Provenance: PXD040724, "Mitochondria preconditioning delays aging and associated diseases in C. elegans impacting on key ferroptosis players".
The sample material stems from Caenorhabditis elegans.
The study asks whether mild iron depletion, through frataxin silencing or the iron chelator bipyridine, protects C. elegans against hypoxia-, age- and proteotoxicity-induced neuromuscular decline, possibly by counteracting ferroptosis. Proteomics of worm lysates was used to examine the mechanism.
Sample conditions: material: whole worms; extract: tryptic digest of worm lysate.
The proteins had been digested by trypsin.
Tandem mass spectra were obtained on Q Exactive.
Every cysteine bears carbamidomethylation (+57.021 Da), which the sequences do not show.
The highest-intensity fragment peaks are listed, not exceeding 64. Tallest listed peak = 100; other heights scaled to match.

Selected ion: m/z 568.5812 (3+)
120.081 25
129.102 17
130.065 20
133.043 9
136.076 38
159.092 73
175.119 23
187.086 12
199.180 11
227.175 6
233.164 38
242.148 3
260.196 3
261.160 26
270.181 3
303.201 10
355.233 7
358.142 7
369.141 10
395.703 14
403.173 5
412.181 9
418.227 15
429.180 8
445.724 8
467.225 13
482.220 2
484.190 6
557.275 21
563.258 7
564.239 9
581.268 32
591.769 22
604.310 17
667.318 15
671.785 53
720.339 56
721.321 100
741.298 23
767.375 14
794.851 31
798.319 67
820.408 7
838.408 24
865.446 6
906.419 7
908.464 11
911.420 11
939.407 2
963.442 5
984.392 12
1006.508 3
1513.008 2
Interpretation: KPEMAYWGCNYER, firm
PTMs: only the fixed ones; Elemental formula: C75H106N20O22S2; Precursor mass error: -0.8 ppm; Matched intensity: 43%; Bond coverage: 7 of 12; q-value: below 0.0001; Precursor neutral mass: 1702.722 Da; Order taken from the database: K1-A5, Y11-E12
Peaks accounted for: y1+ (175.119), y3+ (467.225), y4+ (581.268), y5+ (741.298), y6+ (798.319), y7+ (984.392), b5+ (557.275), b6+ (720.339), b7+ (906.419), b8+ (963.442), b8++ (482.220), y4-H2O+ (563.258), y4-NH3+ (564.239), y7-NH3++ (484.190), internal-PEM (358.142), internal-PEMA (429.180), immonium C(cam) (133.043), immonium Y (136.076), immonium W (159.092)